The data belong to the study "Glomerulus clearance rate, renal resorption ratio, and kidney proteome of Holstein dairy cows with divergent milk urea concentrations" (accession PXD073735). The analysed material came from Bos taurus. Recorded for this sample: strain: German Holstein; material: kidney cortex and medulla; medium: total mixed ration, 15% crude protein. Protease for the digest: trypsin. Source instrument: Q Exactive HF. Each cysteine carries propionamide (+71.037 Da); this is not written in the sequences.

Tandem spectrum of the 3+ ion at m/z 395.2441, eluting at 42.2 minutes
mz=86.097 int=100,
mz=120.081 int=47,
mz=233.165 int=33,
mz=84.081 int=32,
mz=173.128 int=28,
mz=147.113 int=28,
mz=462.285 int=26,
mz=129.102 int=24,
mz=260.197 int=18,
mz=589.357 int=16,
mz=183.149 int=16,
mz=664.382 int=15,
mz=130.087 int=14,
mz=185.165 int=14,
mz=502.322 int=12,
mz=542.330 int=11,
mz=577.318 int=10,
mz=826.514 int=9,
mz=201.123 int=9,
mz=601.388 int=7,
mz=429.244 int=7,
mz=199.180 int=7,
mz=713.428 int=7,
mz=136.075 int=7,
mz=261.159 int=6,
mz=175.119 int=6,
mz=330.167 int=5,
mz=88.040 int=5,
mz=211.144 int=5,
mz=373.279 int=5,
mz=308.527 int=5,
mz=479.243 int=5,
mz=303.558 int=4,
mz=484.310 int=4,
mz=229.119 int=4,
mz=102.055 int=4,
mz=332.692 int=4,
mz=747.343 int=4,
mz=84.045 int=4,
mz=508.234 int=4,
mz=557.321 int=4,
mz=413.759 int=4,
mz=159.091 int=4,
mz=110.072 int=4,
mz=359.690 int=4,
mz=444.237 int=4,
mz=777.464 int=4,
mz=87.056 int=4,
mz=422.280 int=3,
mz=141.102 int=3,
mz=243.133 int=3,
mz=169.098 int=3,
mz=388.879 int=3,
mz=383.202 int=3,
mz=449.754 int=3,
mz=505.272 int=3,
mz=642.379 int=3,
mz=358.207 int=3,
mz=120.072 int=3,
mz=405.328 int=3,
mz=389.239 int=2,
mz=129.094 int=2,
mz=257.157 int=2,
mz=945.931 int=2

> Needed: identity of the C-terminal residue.
Lysine, i.e. K.

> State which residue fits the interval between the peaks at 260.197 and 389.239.
The interval measures 129.042 and matches glutamate (E), residue mass 129.043.

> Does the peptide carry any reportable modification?
The answer is no.

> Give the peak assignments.
147.113,y1 +K
260.197,y2 +I
389.239,y3 +E
713.428,y6 +ARP
826.514,y7 +L
413.759,y7^2+
462.285,y8^2+ +P
308.527,y8^3+
261.159,b2 +FI
358.207,b3 +P
542.330,b5 +LA
129.102,y1-18
130.087,y1-17
777.464,b7-18
233.165,a2
183.149,IP-28 internal
211.144,IP internal
243.133,EI internal
383.202,RPE internal
84.045,immonium E-18
84.081,immonium K-17
86.097,immonium L/I
102.055,immonium E
120.081,immonium F

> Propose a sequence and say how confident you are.
FIPLARPEIK (confidence 0.99)